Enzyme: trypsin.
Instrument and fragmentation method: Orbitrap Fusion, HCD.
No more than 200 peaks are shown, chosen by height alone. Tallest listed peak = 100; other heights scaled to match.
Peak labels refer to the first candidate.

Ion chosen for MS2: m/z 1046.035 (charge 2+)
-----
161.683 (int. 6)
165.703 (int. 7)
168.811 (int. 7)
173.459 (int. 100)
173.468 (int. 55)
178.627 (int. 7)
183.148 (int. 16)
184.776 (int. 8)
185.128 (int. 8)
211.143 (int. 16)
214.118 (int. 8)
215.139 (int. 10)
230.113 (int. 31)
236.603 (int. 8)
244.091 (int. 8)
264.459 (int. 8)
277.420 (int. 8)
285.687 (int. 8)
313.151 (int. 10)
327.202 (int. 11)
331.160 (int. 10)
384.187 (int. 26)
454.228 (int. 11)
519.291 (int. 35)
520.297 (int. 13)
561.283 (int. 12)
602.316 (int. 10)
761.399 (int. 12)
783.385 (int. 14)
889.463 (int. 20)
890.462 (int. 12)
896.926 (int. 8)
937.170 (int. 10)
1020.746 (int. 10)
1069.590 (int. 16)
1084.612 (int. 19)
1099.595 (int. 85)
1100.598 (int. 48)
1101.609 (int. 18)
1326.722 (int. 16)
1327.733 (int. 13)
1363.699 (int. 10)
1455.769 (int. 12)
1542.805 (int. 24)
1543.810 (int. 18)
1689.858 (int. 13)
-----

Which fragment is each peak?
1099.60 [y(11)]; 1100.60 [y(11) isotope]; 230.11 [b(2)]; 384.19 [b(4)-H2O]; 1542.81 [y(16)]; 889.46 [y(9)]; 1101.61 [y(11) 2nd isotope]; 1543.81 [y(16) isotope]; 1326.72 [y(14)]; 1689.86 [y(17)]; 1327.73 [y(14) isotope]; 1455.77 [y(15)]; 761.40 [y(7)]; 561.28 [y(5)]; 890.46 [y(9) isotope]; 313.15 [b(3)-H2O]; 331.16 [b(3)]; 244.09 [int(EGG)]

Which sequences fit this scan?
TQTAFSEGGLPIGASLEDLGK
Est. probability: 99%

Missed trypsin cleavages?
The peptide contains none.

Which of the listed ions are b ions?
b2 and b3.

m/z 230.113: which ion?
m/z 230.113 is due to b(2), that is, the first 2 residues (TQ), charge 1+.

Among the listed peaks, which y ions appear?
y5, y7, y9, y11, y14, y15, y16 and y17.